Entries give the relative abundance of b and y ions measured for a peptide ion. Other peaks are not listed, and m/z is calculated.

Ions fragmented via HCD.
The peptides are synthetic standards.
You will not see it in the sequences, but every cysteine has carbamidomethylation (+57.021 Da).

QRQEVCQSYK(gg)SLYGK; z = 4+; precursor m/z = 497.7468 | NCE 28
147.113=2000 "y1" / 204.134=5298 "y2" / 207.116=1000 "b3^2" / 271.638=2700 "b4^2" / 285.167=700 "b2" / 321.172=1200 "b5^2" / 367.198=7798 "y3" / 401.187=1200 "b6^2" / 405.229=1400 "y6^2" / 413.226=800 "b3" /
465.217=1200 "b7^2" / 480.282=2300 "y4" / 486.761=1200 "y7^2" / 508.733=1000 "b8^2" / 530.277=1400 "y8^2" / 542.268=8799 "b4" / 567.314=10000 "y5" / 590.264=1200 "b9^2" / 594.306=700 "y9^2" / 620.640=900 "y14^3" /
641.337=5200 "b5" / 674.322=5298 "y10^2" / 723.856=600 "y11^2" / 801.367=900 "b6" / 809.452=3000 "y6" / 929.426=400 "b7" / 972.515=1100 "y7" / 1059.547=2700 "y8" / 1179.521=400 "b9" / 1187.605=400 "y9"

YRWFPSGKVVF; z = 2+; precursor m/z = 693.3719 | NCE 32
166.086=1300 "y1" / 265.155=1300 "y2" / 320.172=1000 "b2" / 375.690=200 "b5^2" / 506.251=600 "b3" / 511.764=900 "b8^2" / 561.298=10000 "b9^2" / 610.832=2300 "b10^2" / 653.319=5601 "b4" / 733.424=300 "y7" /
750.372=300 "b5" / 837.404=3201 "b6" / 894.426=6099 "b7" / 1022.521=5498 "b8" / 1121.589=1400 "b9"

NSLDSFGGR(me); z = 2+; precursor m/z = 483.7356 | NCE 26
189.135=300 "y1" / 202.082=2900 "b2" / 303.178=1600 "y3" / 315.166=1801 "b3" / 430.193=300 "b4" / 450.246=1700 "y4" / 537.278=3899 "y5" / 652.305=10000 "y6" / 765.389=5000 "y7" / 852.421=800 "y8"

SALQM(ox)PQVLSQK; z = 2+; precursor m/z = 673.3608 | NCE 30
147.113=500 "y1" / 159.076=1300 "b2" / 272.160=1400 "b3" / 275.171=500 "y2" / 362.203=2200 "y3" / 400.219=1200 "b4" / 473.755=600 "y8^2" / 475.287=2000 "y4" / 537.784=600 "y9^2" / 547.254=900 "b5" /
574.356=700 "y5" / 594.326=600 "y10^2" / 702.414=200 "y6" / 799.467=10000 "y7" / 871.434=200 "b8" / 946.503=3601 "y8" / 1074.561=1300 "y9" / 1187.645=200 "y10"

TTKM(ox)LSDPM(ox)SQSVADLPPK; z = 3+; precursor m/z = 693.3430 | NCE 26
147.113=1000 "y1" / 244.166=1000 "y2" / 341.218=8501 "y3" / 445.718=1000 "b8^2" / 454.302=2500 "y4" / 519.236=2000 "b9^2" / 562.752=1000 "b10^2" / 569.329=1000 "y5" / 591.317=2000 "b5" / 626.781=1500 "b11^2" /
640.366=3999 "y6" / 643.326=10000 "y12^2" / 670.297=1500 "b12^2" / 678.349=1500 "b6" / 700.840=500 "y13^2" / 739.435=2500 "y7" / 793.376=7002 "b7" / 812.863=1500 "b15^2" / 826.467=5498 "y8" / 869.405=1500 "b16^2" /
890.429=1000 "b8" / 938.463=1000 "y17^2" / 954.525=1500 "y9" / 1037.464=1000 "b9" / 1041.557=2500 "y10"

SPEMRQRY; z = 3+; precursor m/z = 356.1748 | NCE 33
182.081=800 "y1" / 185.092=700 "b2" / 338.182=400 "y2" / 377.195=4800 "y5^2" / 441.716=10000 "y6^2" / 466.241=1600 "y3" / 490.243=4700 "y7^2"

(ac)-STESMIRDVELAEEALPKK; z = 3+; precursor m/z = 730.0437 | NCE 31
147.113=7798 "y1" / 231.098=1801 "b2" / 275.208=900 "y2" / 360.140=1300 "b3" / 372.261=10000 "y3" / 443.256=1200 "y8^2" / 447.172=1000 "b4" / 485.345=2000 "y4" / 531.250=1000 "b9^2" / 556.382=3000 "y5" /
595.772=2400 "b10^2" / 652.314=1500 "b11^2" / 685.424=3899 "y6" / 749.417=1400 "y13^2" / 805.959=2000 "y14^2" / 814.467=5601 "y7" / 885.504=6802 "y8" / 914.995=8701 "y16^2" / 962.425=2900 "b8" / 979.517=5200 "y17^2" /
998.588=2400 "y9" / 1030.041=1400 "y18^2" / 1061.493=2900 "b9" / 1190.536=9199 "b10" / 1303.620=1500 "b11"

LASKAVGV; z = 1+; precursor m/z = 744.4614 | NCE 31
175.108=200 "y2" / 185.128=1400 "b2" / 272.160=1200 "b3" / 274.176=100 "y3" / 345.213=100 "y4" / 400.255=3701 "b4" / 471.293=10000 "b5" / 473.308=1600 "y5" / 560.340=1801 "y6" / 570.361=9102 "b6" /
627.382=1700 "b7" / 631.377=400 "y7"

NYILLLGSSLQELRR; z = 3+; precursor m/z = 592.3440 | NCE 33
175.119=800 "y1" / 278.114=1899 "b2" / 391.198=2000 "b3" / 444.304=200 "y3" / 494.780=200 "y8^2" / 504.282=300 "b4" / 523.291=2700 "y9^2" / 573.347=100 "y4" / 579.833=3201 "y10^2" / 617.366=100 "b5" /
636.375=4500 "y11^2" / 692.917=10000 "y12^2" / 701.405=100 "y5" / 749.459=7798 "y13^2" / 830.991=300 "y14^2" / 1045.575=200 "y9" / 1158.659=200 "y10"

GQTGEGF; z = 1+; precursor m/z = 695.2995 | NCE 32
166.086=3501 "y1" / 186.087=10000 "b2" / 223.108=6899 "y2" / 287.135=4399 "b3" / 344.156=2200 "b4" / 352.150=2200 "y3" / 409.172=2400 "y4" / 473.199=3101 "b5" / 510.219=7002 "y5" / 530.221=1000 "b6"

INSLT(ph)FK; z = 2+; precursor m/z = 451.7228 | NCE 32
147.113=4399 "y1" / 228.134=7300 "b2" / 294.181=9302 "y2" / 315.166=1700 "b3" / 475.195=1000 "y3" / 588.279=500 "y4" / 789.354=10000 "y6"

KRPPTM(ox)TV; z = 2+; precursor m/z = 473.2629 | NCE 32
118.086=2554 "y1" / 219.134=7764 "y2" / 285.203=6597 "b2" / 290.682=1170 "b5^2" / 364.200=2446 "b6^2" / 414.723=2979 "b7^2" / 580.357=1809 "b5" / 661.323=10000 "y6" / 727.392=3511 "b6"

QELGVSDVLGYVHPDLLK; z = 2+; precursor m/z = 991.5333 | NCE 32
147.113=1000 "y1" / 258.108=4900 "b2" / 260.197=800 "y2" / 371.193=2600 "b3" / 373.281=1200 "y3" / 428.214=1899 "b4" / 488.308=700 "y4" / 527.282=1300 "b5" / 577.832=100 "y10^2" / 585.361=10000 "y5" /
614.314=200 "b6" / 627.366=200 "y11^2" / 722.420=4299 "y6" / 728.396=500 "y13^2" / 729.341=800 "b7" / 805.396=200 "b15^2" / 806.441=300 "y15^2" / 821.488=2100 "y7" / 828.410=500 "b8" / 862.983=900 "y16^2" /
918.481=100 "b17^2" / 927.504=200 "y17^2" / 941.494=200 "b9" / 984.551=1500 "y8" / 998.515=100 "b10" / 1041.573=7202 "y9" / 1154.657=5298 "y10" / 1161.579=100 "b11" / 1253.725=2200 "y11" / 1368.752=1801 "y12" /
1397.706=400 "b13" / 1455.784=6001 "y13" / 1554.853=900 "y14" / 1611.874=2300 "y15" / 1724.958=1100 "y16"

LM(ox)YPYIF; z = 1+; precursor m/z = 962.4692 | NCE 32
261.127=10000 "b2" / 279.170=1000 "y2" / 424.190=3899 "b3" / 442.234=200 "y3" / 521.243=500 "b4" / 539.286=2200 "y4" / 684.306=600 "b5" / 702.350=1300 "y5" / 797.390=400 "b6"